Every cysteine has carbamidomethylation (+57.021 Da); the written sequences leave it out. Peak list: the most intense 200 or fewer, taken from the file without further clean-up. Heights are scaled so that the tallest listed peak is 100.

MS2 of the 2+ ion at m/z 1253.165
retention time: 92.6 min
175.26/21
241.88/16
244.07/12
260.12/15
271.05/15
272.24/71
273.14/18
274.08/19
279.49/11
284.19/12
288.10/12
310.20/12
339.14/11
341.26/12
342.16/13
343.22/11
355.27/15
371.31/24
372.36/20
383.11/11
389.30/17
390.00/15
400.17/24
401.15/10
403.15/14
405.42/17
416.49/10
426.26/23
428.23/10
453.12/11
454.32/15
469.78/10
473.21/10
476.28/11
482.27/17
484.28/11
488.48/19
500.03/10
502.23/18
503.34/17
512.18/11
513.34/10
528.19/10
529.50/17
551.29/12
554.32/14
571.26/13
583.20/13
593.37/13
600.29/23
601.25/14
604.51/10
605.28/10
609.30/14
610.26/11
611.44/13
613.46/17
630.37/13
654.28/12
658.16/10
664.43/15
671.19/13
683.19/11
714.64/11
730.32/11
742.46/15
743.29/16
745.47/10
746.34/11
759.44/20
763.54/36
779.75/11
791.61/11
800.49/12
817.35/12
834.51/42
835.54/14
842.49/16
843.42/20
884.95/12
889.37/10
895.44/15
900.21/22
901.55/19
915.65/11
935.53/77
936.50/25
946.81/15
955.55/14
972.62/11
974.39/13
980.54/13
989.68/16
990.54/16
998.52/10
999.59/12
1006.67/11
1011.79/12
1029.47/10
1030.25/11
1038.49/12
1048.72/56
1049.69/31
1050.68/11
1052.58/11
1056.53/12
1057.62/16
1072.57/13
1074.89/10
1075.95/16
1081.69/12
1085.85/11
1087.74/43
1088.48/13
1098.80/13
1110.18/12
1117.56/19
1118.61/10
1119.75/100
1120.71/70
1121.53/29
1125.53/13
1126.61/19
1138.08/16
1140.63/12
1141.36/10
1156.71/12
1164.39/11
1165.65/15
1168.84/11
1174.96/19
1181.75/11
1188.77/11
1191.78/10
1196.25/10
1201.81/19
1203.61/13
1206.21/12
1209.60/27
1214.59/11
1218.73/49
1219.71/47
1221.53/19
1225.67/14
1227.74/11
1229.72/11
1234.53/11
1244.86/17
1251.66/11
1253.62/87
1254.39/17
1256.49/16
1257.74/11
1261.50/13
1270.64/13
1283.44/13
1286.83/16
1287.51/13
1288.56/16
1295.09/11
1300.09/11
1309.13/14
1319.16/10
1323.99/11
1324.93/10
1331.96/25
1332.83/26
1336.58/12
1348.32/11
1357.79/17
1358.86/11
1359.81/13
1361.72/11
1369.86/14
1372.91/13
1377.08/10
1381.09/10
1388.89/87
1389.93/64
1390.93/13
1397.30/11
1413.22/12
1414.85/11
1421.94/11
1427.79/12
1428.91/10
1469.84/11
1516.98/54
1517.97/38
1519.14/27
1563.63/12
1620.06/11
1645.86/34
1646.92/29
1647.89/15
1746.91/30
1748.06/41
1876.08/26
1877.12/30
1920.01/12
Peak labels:
m/z 1119.75: y10+
m/z 1388.89: y13+
m/z 935.53: y8+
m/z 272.24: y2+ or b3+
m/z 1120.71: y10+ iso1
m/z 1389.93: y13+ iso1
m/z 1048.72: y9+
m/z 1516.98: y14+
m/z 1218.73: y11+
m/z 1219.71: y11+ iso1
m/z 834.51: y7+
m/z 1748.06: y16+ iso1
m/z 1517.97: y14+ iso1
m/z 763.54: y6+
m/z 1645.86: y15+
m/z 1049.69: y9+ iso1
m/z 1746.91: y16+
m/z 1877.12: y17+ iso1
m/z 1646.92: y15+ iso1
m/z 1876.08: y17+
m/z 936.50: y8+ iso1
m/z 371.31: b4+
m/z 175.26: y1+
m/z 843.42: b8-NH3+
m/z 759.44: b7+
m/z 1117.56: b10+
m/z 613.46: b6-NH3+
m/z 842.49: b8-H2O+
m/z 989.68: b9+
m/z 742.46: b7-NH3+
m/z 835.54: y7+ iso1
m/z 1270.64: b12-NH3+
m/z 630.37: b6+
m/z 484.28: b5-H2O+
m/z 513.34: y4+
m/z 1118.61: b10+ iso1
m/z 745.47: y6-H2O+
What it could be:
- TGLVMQETEQGLVALTAYSLQPR, 90%
Mods: none; Chemical formula: C109H181N29O36S; Calculated monoisotopic mass: 2504.2945 Da; Intensity explained: 36%; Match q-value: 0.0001; Residues the ladder does not order: T1-V4, M5-Q6, G11-L12, Y18-S19, L20-P22

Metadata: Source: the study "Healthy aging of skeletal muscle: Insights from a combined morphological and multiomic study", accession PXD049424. Sample: Homo sapiens. Conditions of this sample: material: skeletal muscle biopsy; clinical group: healthy (no neuromuscular disorder); extract: whole tissue protein lysate, tryptic digest. Digestion was done with trypsin. MS instrument: Orbitrap Fusion Lumos | fragmentation: HCD. Low-resolution MS/MS; allow 0.5 m/z on fragment masses.